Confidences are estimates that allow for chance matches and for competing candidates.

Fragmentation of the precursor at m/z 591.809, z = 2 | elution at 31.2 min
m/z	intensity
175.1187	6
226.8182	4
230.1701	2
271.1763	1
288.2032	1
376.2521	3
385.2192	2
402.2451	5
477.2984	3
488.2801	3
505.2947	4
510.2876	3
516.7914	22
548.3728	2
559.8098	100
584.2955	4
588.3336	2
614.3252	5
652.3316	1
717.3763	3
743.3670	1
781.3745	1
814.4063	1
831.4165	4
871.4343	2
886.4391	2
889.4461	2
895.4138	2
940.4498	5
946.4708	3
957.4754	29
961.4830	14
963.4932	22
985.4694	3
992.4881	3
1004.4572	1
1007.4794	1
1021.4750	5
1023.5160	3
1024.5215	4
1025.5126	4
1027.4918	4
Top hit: [+304.2071]-AEM[+15.9949]ENLR, probability 90%
Mods: a TMTpro tag on the N-terminus and oxidation on M3
Molecular formula: C42[13C]7H84N12[15N]2O17S
Theoretical neutral mass: 1181.6035 Da
Intensity explained: 50%
Precursor neutral mass: 1181.603 Da
Identified fragments:
y1	175.1187
y2	288.2032
y3	402.2451
b1	376.2521
b2	505.2947
b3	652.3316
b4	781.3745
b5	895.4138
y2-NH3	271.1763
y3-NH3	385.2192
y5-CH4SO	614.3252
y6-CH4SO	743.3670
b3-CH4SO	588.3336
b4-CH4SO	717.3763
b5-CH4SO	831.4165
a2	477.2984
parent-CH4SO^2	559.8098

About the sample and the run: Cleaved with trypsin. Instrument for these spectra: Orbitrap Fusion Lumos.